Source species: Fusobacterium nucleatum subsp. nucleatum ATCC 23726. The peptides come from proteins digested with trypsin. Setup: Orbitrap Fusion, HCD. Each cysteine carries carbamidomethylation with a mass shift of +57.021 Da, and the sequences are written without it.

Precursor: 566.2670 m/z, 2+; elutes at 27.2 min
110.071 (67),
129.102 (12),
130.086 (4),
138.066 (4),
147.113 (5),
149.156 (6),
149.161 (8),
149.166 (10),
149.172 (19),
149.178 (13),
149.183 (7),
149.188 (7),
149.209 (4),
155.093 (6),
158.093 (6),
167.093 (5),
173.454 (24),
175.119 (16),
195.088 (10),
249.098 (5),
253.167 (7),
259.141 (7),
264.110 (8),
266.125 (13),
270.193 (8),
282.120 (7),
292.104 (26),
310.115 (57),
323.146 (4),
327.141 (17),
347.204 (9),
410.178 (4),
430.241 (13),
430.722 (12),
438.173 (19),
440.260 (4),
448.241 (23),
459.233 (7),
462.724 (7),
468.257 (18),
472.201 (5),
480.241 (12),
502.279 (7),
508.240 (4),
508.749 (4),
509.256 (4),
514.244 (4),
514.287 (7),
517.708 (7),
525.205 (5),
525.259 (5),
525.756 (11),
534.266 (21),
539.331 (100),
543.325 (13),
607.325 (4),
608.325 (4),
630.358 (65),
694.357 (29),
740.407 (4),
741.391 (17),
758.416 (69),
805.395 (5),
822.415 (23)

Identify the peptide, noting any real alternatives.
DGHQSLM[Oxidation]ATR
Confidence in the match: 99%

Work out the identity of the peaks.
| m/z | ion |
|---|---|
| 175.119 | y(1) |
| 347.204 | y(3) |
| 607.325 | y(5) |
| 694.357 | y(6) |
| 822.415 | y(7) |
| 480.241 | y(8)²⁺ |
| 508.749 | y(9)²⁺ |
| 310.115 | b(3) |
| 438.173 | b(4) |
| 525.205 | b(5) |
| 158.093 | y(1)-NH3 |
| 259.141 | y(2)-NH3 |
| 430.241 | y(4)-CH4SO |
| 543.325 | y(5)-CH4SO |
| 630.358 | y(6)-CH4SO |
| 758.416 | y(7)-CH4SO |
| 805.395 | y(7)-NH3 |
| 448.241 | y(8)-CH4SO²⁺ |
| 292.104 | b(3)-H2O |
| 282.120 | a(3) |
| 410.178 | a(4) |
| 534.266 | parent-CH4SO²⁺ |
| 323.146 | internal GHQ |
| 110.071 | imm H |
| 509.256 | y(9)²⁺ iso1 |

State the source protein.
HMGL-like protein (oadA, D5RB19), residues 13 to 22.

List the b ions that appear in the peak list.
b3, b4 and b5.

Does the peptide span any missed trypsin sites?
Missed cleavages: none.

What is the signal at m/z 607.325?
What appears at m/z 607.325 is y(5), namely the last 5 residues (LMATR), charge 1+.